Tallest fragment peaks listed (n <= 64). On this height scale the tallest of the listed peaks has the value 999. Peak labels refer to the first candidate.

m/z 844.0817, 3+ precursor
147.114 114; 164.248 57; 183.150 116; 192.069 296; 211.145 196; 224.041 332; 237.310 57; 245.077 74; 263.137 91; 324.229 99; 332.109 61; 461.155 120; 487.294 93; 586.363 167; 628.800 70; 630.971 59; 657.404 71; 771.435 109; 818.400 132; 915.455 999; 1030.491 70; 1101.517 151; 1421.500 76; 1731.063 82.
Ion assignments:
147.114 → y1
818.400 → y8
915.455 → y9
1030.491 → y10
1101.517 → y11
211.145 → b2
324.229 → b3
487.294 → b4
586.363 → b5
657.404 → b6
771.435 → b7
183.150 → a2
245.077 → internal-ED
332.109 → internal-SED
461.155 → internal-SEDE
Matches:
1) PILYVANVSEDEVADPSGNENVAK, 90%
Molecular formula: C109H172N28O41
Calculated mass: 2529.2235 Da
Protein: Ribosome-binding ATPase YchF (ychF, P37518)
Residues: 201-224
Stretches of unproven order: P1-I2, V8-V13, S17-A23

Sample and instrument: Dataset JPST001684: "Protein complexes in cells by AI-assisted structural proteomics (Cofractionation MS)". Species: Bacillus subtilis subsp. subtilis str. 168. Recorded for this sample: strain: 168. Digestion: trypsin. The instrument was Q Exactive.